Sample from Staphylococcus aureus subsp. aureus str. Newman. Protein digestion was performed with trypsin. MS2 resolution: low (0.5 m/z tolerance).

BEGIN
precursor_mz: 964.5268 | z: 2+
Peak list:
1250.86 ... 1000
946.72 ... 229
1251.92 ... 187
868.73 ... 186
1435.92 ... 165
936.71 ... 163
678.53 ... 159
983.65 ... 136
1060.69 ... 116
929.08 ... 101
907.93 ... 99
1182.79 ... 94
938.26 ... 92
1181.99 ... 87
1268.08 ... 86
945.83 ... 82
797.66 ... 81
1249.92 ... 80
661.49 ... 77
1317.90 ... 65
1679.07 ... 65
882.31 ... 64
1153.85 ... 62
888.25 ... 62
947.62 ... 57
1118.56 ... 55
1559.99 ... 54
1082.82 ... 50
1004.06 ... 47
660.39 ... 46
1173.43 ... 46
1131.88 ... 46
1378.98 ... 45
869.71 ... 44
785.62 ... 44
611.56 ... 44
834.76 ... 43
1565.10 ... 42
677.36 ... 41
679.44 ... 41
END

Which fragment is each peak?
611.56 [y5], 797.66 [y6 +W], 868.73 [y7 +A], 983.65 [y8 +D], 1082.82 [y9 +V], 1153.85 [y10 +A], 1250.86 [y11 +P], 1378.98 [y12 +Q], 1435.92 [y13 +G], 1565.10 [y14 +E], 1679.07 [y15 +N], 678.53 [b6], 945.83 [b9 +PAV], 1060.69 [b10 +D], 1131.88 [b11 +A], 1317.90 [b12 +W], 1559.99 [b14 +LE], 661.49 [b6-NH3], 679.44 [b6 isotope], 869.71 [y7 isotope], 1251.92 [y11 isotope]

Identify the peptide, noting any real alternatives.
IK[Label:13C(6)15N(2)]NEGQPAVDAWLETLK[Label:13C(6)15N(2)]
Confidence in the match: very strong

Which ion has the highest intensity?
The peak at m/z 1250.86 is y11: the last 11 residues (PAVDAWLETLK), charge 1+.

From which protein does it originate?
Oligopeptidase F (pepF, A0A0H3KGB8), residues 538 to 554.

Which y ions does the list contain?
y5, y6, y7, y8, y9, y10, y11, y12, y13, y14 and y15.

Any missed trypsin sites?
None were missed.